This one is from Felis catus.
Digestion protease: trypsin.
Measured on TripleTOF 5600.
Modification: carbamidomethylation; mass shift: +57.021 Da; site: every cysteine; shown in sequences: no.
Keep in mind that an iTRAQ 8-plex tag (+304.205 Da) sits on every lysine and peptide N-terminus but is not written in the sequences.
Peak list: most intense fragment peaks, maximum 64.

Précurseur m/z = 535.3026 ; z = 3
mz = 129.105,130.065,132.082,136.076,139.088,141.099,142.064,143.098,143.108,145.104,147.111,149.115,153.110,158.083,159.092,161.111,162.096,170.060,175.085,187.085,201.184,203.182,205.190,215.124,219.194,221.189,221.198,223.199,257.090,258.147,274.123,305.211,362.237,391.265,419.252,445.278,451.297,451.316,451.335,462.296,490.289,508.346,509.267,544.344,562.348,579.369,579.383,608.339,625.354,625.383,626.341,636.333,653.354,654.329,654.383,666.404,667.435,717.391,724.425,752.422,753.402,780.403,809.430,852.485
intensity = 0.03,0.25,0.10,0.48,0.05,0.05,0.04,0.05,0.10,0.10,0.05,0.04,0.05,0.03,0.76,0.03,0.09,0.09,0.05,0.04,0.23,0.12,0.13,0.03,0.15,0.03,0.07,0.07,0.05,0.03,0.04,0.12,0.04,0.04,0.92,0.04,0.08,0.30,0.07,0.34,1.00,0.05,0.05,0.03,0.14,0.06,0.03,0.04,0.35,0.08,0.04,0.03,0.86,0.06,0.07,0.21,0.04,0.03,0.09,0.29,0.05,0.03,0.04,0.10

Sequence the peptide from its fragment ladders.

Precursor: m/z 535.3026; charge: 3+; neutral mass: 1602.886 Da.

y series from the C-terminal end, starting value H2O + H+ (19.018):
y1 451.316: +432.298 = K(+304.21)
y3 666.404: +215.088 = a gap consistent with N + T, or Q + S
y4 852.485: +186.081 = W
Delta mass, final y ion to intact peptide (MH+): 751.41 = a gap (residues unknown)

With a proton (1.007) as the starting point, the b ladder from the N-terminus reads:
b1 419.252: +418.245 = N with the terminal +304.21
b2 490.289: +71.037 = A
b3 653.354: +163.065 = Y
b4 752.422: +99.068 = V

What the steps support is NAYVW<gap 215.088>K; they leave the rest open.

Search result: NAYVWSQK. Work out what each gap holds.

215.088: SQ, 215.091 by calculation
Whole peptide: calculated 1602.898 Da, measured 1602.886.

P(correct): 99%
Peak identities: 136.08 imm. Y, 159.09 imm. W, 305.21 cleaved tag, 391.27 a1, 419.25 b1, 451.32 y1, 462.30 a2, 490.29 b2, 562.35 y2-NH3, 625.35 a3, 636.33 b3-NH3, 653.35 b3, 666.40 y3, 724.43 a4, 752.42 b4, 852.49 y4